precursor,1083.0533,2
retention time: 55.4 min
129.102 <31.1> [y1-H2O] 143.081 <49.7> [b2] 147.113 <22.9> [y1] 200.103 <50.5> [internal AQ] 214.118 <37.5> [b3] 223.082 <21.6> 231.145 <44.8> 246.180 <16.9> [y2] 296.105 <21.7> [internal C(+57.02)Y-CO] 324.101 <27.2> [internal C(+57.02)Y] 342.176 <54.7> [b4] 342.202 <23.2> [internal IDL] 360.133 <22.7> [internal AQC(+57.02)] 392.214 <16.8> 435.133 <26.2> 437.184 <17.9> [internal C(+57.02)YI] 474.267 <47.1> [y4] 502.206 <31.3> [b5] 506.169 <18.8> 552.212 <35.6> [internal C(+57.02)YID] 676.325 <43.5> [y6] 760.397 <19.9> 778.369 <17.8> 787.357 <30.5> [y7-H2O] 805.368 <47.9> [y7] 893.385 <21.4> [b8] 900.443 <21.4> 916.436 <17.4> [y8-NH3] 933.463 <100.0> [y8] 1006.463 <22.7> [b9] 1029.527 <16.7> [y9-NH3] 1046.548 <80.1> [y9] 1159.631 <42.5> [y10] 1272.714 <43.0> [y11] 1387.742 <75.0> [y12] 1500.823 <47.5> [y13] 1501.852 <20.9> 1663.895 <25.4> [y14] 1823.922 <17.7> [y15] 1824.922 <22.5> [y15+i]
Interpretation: AAAQC(+57.02)YIDLIIKESDNNVK
Match confidence: 99%
Alternative assignments: -
Modified residues: carbamidomethylation on C5
Molecular formula: C93H153N25O32S
Monoisotopic mass: 2164.0834 Da
Error: +4.0 ppm
Matched intensity: 85%
Organism: Homo sapiens
Observed mass: 2164.092 Da
Residues the ladder does not order: S14-D15

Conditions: The sample was sourced from Homo sapiens. The sample: clinical group: histologically normal; time: fetal; material: heart; extract: basic reversed-phase peptide fractionation; method: basic reversed-phase fractionation, LTQ Orbitrap Elite; fraction: 10. Protease used: trypsin. Spectra were acquired by HCD fragmentation.